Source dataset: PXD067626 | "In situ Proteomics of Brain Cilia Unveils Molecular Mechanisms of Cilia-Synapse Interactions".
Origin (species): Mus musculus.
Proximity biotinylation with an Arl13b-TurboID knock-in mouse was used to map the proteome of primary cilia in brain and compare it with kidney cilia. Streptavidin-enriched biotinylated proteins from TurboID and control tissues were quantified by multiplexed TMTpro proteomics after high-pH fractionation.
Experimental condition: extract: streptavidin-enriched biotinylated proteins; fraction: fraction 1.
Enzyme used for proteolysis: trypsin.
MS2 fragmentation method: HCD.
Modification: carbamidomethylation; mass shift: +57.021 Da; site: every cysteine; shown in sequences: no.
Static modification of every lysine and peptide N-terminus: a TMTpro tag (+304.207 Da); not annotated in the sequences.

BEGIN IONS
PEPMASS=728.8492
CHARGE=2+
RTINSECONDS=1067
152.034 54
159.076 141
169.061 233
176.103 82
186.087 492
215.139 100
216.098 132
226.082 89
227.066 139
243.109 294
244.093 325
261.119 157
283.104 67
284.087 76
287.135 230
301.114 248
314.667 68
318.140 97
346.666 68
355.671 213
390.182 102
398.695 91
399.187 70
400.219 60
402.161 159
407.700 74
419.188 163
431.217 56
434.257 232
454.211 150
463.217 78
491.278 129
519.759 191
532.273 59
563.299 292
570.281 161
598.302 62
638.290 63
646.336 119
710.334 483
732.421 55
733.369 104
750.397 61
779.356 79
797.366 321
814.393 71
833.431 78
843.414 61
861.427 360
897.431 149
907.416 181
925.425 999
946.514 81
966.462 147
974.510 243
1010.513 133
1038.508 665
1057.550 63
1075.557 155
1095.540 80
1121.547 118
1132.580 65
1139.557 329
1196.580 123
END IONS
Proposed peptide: EEM(ox)SQLTGQN
Match confidence: 0.99
Competing matches: none in contention
Molecular formula: C52[13C]7H98N14[15N]2O24S | Observed mass: 1455.684 Da | Peptide ends: one end was not made by the enzyme
Assignments:
mz,ion
159.076,internal-TG
186.087,internal-GQ
215.139,internal-LT
216.098,internal-SQ
243.109,y2-18
244.093,y2-17
261.119,y2
287.135,internal-TGQ
301.114,y3-17
318.140,y3
400.219,internal-QLTG
402.161,y4-17
419.188,y4
434.257,b1
532.273,y5
563.299,b2
646.336,b3-64
710.334,b3
733.369,b4-64
779.356,b4-18
797.366,b4
861.427,b5-64
897.431,a5
907.416,b5-18
925.425,b5
974.510,b6-64
1010.513,a6
1038.508,b6
1075.557,b7-64
1121.547,b7-18
1132.580,b8-64
1139.557,b7
1196.580,b8